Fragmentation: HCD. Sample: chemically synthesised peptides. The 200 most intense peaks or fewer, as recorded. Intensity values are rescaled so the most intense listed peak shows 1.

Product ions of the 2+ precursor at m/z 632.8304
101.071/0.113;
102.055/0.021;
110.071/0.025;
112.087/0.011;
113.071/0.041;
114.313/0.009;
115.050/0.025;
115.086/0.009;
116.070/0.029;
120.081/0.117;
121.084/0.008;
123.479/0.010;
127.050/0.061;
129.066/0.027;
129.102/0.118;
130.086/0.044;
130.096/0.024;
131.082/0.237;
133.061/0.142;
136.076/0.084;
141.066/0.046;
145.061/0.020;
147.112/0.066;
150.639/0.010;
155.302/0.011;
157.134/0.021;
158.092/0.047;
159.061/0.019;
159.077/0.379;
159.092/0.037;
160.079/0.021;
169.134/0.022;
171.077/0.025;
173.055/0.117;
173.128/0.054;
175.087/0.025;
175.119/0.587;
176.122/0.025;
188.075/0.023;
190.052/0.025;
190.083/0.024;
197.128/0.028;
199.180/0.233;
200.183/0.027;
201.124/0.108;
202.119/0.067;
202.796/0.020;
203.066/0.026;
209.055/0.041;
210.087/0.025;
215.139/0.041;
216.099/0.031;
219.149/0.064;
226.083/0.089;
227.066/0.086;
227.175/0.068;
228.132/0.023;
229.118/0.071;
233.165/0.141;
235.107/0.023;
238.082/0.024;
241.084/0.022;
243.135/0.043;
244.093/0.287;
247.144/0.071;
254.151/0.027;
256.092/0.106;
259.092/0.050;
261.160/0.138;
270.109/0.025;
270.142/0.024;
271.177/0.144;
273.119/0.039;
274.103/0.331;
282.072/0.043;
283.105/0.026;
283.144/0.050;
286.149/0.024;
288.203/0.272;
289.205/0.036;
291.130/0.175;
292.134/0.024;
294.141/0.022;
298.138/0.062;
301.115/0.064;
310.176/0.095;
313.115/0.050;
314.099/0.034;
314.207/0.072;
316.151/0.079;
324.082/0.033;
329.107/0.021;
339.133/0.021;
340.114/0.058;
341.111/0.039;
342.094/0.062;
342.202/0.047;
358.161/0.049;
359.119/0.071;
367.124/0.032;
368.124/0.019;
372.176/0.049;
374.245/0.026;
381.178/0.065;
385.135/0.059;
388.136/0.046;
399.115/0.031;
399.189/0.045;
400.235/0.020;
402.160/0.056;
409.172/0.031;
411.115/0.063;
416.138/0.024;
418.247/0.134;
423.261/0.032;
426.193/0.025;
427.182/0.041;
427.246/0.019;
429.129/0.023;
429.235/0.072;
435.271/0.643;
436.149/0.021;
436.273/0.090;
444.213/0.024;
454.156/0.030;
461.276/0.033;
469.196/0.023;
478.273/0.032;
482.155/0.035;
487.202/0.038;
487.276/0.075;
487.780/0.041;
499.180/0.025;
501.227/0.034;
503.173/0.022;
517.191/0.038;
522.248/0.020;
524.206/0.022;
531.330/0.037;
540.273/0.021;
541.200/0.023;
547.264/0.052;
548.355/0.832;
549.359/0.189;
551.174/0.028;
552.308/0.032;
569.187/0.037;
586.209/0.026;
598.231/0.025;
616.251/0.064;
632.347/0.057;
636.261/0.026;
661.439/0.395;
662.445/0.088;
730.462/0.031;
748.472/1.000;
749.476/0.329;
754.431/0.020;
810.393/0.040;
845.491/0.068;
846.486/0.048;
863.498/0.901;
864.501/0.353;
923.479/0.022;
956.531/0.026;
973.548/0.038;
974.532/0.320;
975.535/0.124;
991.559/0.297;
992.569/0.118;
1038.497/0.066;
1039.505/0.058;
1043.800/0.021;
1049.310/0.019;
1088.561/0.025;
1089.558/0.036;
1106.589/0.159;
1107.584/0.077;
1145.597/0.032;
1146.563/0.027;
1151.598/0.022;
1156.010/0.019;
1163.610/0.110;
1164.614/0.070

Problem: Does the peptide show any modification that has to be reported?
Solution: None.

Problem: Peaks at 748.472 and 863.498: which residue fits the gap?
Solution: The residue mass of aspartate (D) is 115.027, which matches the gap of 115.026.

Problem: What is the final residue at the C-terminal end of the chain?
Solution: Residue: arginine (R).

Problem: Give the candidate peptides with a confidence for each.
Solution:
  TGDQDSILFIR (confidence 0.99)

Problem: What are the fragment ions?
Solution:
  101.071 imm(Q)
  112.087 imm(R-NH3)
  120.081 imm(F)
  121.084 imm(F) isotope
  131.082 a2
  141.066 b2-H2O
  145.061 internal GD-CO
  158.092 y1-NH3
  159.077 b2
  160.079 b2 isotope
  173.055 internal GD
  173.128 internal SI-CO
  175.119 y1
  176.122 y1 isotope
  199.180 internal IL-CO
  200.183 internal IL-CO isotope
  201.124 internal SI
  203.066 internal DS
  216.099 internal DQ-CO
  227.175 internal IL
  233.165 internal LF-CO
  244.093 internal DQ
  256.092 b3-H2O
  261.160 internal LF
  271.177 y2-NH3
  274.103 b3
  288.203 y2
  289.205 y2 isotope
  298.138 internal DSI-H2O
  301.115 internal GDQ
  314.207 internal SIL
  316.151 internal DSI
  359.119 internal DQD
  374.245 internal ILF
  385.135 b4-NH3
  402.160 b4
  416.138 internal GDQD
  418.247 y3-NH3
  429.235 internal DSIL
  435.271 y3
  436.273 y3 isotope
  461.276 internal SILF
  487.276 y8-H2O²⁺
  487.780 y8-H2O²⁺ isotope
  499.180 b5-H2O
  517.191 b5
  531.330 y4-NH3
  548.355 y4
  549.359 y4 isotope
  586.209 b6-H2O
  661.439 y5
  662.445 y5 isotope
  730.462 y6-H2O
  748.472 y6
  749.476 y6 isotope
  845.491 y7-H2O
  863.498 y7
  864.501 y7 isotope
  973.548 y8-H2O
  974.532 y8-NH3
  975.535 y8-NH3 isotope
  991.559 y8
  992.569 y8 isotope
  1089.558 y9-NH3
  1106.589 y9
  1107.584 y9 isotope
  1145.597 y10-H2O
  1163.610 y10
  1164.614 y10 isotope

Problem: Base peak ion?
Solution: At m/z 748.472: y6, corresponding to the last 6 residues (SILFIR), charge 1+.

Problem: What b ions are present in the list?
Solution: b2, b3, b4 and b5.